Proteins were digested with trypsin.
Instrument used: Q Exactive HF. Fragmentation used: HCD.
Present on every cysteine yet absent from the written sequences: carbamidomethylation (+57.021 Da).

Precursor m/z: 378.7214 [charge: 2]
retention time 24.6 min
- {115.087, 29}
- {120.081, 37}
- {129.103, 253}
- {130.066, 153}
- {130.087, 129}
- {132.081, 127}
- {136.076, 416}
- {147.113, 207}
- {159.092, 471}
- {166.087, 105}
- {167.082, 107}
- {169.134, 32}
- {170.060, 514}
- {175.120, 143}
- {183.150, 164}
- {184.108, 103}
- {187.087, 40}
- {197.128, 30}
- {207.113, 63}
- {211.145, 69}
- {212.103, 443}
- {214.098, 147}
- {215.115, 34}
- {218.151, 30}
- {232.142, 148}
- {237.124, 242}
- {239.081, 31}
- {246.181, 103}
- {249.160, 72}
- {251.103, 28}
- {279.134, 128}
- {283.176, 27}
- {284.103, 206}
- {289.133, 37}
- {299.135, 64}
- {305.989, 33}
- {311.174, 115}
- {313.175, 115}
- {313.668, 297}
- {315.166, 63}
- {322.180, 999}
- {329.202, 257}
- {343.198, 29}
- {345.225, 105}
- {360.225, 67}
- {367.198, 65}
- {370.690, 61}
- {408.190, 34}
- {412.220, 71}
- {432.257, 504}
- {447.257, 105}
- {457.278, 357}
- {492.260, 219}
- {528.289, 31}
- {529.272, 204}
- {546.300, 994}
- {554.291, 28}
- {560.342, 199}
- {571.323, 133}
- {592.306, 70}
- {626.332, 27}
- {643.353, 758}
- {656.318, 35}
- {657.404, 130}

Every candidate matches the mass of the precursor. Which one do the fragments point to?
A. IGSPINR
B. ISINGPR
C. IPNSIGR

Answer: C
Compare the matched b and y ions: 3 for A, 3 for B and 9 for C.

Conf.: very high, 99%
Identified fragments:
mz,ion
175.120,y1
232.142,y2
345.225,y3
432.257,y4
546.300,y5
643.353,y6
322.180,y6(2+)
211.145,b2
412.220,b4
215.115,y2-NH3
528.289,y5-H2O
529.272,y5-NH3
626.332,y6-NH3
313.175,y6-H2O(2+)
313.668,y6-NH3(2+)
183.150,a2
184.108,int. PN-CO
212.103,int. PN
299.135,int. PNS
315.166,int. NSI